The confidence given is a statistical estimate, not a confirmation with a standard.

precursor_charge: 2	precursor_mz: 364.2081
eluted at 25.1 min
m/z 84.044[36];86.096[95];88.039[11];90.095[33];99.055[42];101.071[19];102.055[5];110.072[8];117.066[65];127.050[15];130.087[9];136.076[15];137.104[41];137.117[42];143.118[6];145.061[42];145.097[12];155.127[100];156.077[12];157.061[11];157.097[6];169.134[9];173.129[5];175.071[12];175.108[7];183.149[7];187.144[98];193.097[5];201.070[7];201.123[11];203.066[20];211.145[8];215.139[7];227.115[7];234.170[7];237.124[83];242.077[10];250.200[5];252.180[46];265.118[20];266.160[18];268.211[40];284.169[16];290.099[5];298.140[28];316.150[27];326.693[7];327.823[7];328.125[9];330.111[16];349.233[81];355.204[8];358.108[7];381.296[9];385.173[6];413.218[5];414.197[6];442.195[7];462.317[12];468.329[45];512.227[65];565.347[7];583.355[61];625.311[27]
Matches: {"GSDSLIK(+8)": 0.99}
Modifications: a heavy SILAC label on K7; Calculated mass: 726.4003 Da; Intensity explained: 42%; Backbone bonds with an ion: 5 of 6; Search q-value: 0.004; Neutral mass: 726.402 Da
Peak identities:
mz,ion
86.096,immonium L/I
88.039,immonium D
117.066,a2
127.050,b2-H2O
137.117,y1-H2O
145.061,b2
155.127,y1
242.077,b3-H2O
250.200,y2-H2O
268.211,y2
290.099,internal SDS
298.140,internal DSL-H2O
316.150,internal DSL
326.693,y6-H2O²⁺
355.204,p-H2O²⁺
381.296,y3
442.195,b5-H2O
468.329,y4
565.347,y5-H2O
583.355,y5

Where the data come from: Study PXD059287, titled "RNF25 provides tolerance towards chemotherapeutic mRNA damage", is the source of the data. The biological material was derived from Homo sapiens. Sample details: strain: HAP1; material: cells; dose: 5 µM; time: 4 hours; extract: diGly (ubiquitin remnant) peptide enrichment. Digestion: trypsin. Instrument used: Q Exactive Plus. Fragmentation used: HCD.